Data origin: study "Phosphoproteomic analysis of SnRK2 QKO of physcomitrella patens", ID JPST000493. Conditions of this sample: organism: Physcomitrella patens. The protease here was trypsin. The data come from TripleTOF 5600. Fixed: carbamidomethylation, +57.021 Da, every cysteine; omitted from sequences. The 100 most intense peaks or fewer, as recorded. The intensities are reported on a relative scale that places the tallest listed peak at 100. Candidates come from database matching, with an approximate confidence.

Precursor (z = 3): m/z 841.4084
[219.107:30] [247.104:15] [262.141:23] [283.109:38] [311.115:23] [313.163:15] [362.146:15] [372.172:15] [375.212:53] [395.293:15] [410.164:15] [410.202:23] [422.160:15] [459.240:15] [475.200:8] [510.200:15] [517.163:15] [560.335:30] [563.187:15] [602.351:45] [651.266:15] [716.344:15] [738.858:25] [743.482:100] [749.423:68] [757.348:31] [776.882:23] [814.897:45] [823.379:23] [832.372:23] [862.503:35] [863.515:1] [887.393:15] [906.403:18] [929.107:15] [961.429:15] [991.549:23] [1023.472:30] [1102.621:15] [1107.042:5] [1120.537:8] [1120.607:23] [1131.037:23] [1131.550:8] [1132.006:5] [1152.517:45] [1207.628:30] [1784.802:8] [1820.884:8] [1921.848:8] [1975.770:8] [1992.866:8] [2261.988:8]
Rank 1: M(ox)YVQDKIEEYSEELFNLLDK (almost certain)
Chemical formula: C113H172N24O39S
Theoretical neutral mass: 2521.1934 Da
Intensity explained: 43%
Backbone bonds with an ion: 10 of 19
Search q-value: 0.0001
Measured neutral mass: 2521.203 Da
Peak identities: 262.141 y2, 602.351 y5, 749.423 y6, 375.212 y6(2+), 862.503 y7, 991.549 y8, 1120.607 y9, 1207.628 y10, 814.897 y13(2+), 1023.472 b8, 1152.517 b9, 887.393 b14(2+), 1131.037 b18(2+), 283.109 a2, 863.515 y7 iso1